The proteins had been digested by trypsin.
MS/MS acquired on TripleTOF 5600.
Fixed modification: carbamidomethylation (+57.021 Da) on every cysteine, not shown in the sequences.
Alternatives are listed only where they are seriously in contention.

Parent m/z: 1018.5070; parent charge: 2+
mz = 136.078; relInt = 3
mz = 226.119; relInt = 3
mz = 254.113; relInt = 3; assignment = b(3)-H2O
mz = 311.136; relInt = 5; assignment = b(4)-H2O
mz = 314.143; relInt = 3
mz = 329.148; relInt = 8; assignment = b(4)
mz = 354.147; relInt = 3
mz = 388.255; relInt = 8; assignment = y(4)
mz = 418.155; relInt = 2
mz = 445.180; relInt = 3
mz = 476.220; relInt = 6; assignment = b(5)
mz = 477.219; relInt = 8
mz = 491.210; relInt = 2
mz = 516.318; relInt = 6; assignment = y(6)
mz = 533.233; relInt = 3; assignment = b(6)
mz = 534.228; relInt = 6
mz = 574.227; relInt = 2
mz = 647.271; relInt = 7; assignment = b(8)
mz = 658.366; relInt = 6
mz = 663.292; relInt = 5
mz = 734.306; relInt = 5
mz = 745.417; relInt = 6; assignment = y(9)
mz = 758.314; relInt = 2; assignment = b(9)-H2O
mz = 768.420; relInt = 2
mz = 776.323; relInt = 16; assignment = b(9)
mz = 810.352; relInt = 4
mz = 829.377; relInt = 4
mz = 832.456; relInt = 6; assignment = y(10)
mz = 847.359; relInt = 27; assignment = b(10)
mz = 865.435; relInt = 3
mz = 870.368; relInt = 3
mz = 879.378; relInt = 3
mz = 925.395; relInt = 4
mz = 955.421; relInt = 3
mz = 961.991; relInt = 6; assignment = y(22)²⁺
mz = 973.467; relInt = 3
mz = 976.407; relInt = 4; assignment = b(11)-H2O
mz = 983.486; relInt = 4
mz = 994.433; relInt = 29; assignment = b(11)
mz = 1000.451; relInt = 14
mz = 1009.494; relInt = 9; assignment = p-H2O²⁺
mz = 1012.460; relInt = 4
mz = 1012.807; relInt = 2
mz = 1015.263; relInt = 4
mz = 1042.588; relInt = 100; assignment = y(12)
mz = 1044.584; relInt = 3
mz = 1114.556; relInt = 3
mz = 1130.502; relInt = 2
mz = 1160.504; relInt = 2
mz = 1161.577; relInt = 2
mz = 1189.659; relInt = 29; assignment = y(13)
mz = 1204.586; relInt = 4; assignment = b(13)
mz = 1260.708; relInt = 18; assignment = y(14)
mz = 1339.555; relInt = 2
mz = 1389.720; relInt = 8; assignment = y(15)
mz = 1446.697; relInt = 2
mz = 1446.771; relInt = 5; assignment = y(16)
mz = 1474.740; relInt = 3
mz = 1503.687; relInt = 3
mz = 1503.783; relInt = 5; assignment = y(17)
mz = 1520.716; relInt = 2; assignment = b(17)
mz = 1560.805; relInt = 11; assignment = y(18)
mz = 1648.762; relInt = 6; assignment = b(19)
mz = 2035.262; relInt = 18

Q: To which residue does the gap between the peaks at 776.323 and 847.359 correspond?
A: The gap equals 71.036 and corresponds to alanine (A), which has a residue mass of 71.037.

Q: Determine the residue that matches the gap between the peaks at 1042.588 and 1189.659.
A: A gap of 147.071 fits phenylalanine (F), residue mass 147.068.

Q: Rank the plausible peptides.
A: (+42.01)-AASGFGGGEAFPLSSAAGAGALK (prob. 0.99)

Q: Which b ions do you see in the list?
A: b4, b5, b6, b8, b9, b10, b11, b13, b17 and b19.